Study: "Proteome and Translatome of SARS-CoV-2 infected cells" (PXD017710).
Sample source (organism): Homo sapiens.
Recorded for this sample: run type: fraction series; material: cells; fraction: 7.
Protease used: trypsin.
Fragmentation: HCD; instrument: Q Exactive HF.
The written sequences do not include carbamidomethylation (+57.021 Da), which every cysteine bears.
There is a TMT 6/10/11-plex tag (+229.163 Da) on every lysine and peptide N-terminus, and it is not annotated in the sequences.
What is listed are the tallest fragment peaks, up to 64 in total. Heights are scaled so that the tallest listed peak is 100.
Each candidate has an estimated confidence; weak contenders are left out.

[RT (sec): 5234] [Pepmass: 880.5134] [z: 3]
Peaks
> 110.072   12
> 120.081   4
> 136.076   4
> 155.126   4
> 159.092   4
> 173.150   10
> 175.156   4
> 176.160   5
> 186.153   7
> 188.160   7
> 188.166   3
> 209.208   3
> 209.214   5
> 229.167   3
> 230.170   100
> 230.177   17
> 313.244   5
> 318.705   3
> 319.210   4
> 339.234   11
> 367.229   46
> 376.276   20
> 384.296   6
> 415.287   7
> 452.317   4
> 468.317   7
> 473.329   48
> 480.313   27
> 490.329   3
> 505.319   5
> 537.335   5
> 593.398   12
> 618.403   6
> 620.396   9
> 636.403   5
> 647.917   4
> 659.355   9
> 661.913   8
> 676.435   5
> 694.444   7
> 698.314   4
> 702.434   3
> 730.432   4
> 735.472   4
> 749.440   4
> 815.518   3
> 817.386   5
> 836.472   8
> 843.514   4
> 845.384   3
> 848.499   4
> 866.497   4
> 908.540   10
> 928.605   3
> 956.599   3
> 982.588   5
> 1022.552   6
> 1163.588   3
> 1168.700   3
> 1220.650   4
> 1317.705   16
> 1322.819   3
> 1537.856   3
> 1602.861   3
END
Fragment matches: 376.276 -> y1, 473.329 -> y2, 620.396 -> y3, 749.440 -> y4, 836.472 -> y5, 1022.552 -> y6, 1220.650 -> y8, 1317.705 -> y9, 659.355 -> y9(2+), 866.497 -> y11(2+), 367.229 -> b1, 480.313 -> b2, 593.398 -> b3, 694.444 -> b4, 908.540 -> b6, 1322.819 -> b8, 661.913 -> b8(2+), 676.435 -> b4-18, 339.234 -> a1, 452.317 -> a2, 415.287 -> internal-GK, 698.314 -> internal-PPTWSE, 110.072 -> immonium H, 120.081 -> immonium F, 159.092 -> immonium W, 230.170 -> tag ion
Best match: HIITVDGKPPTWSEFPK
Confidence in the match: 99%
Modified residues: only the fixed ones | Molecular formula: C116[13C]12H198N25[15N]3O31 | Precursor error: +3.5 ppm | Explained intensity: 69% | Backbone bonds with an ion: 13 of 16 | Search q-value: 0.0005 | Source protein: Fatty acid CoA ligase Acsl3 (ACSL3, O95573) | Measured neutral mass: 2638.518 Da | Order not shown by the fragments: V5-D6, G7-K8, P10-T11